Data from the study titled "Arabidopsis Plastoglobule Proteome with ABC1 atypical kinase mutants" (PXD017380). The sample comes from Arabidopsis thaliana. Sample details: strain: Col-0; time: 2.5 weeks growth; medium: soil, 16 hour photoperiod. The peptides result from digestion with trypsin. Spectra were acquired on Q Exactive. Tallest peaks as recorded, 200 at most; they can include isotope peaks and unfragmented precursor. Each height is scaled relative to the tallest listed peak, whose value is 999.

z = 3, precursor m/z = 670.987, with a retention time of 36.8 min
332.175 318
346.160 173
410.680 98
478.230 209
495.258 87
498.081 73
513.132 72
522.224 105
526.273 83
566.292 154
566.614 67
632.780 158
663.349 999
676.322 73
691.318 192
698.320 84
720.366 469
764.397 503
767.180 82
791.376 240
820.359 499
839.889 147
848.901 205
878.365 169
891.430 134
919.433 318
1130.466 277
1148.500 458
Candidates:
  GVNPWIEVDGGVTPANAYK and an aluminium ion in place of three protons (+23.958 Da), position not fixed by the fragments (toss-up, 40%)
  something else (toss-up, 60%)
Precursor neutral mass: 2009.939 Da
Annotation: y4 495.258 | y5 566.292 | y6 663.349 | y6 2+ 332.175 | y7 764.397 | b7 820.359 | b8 919.433 | b11 1148.500 | y4-NH3 478.230 | a8 891.430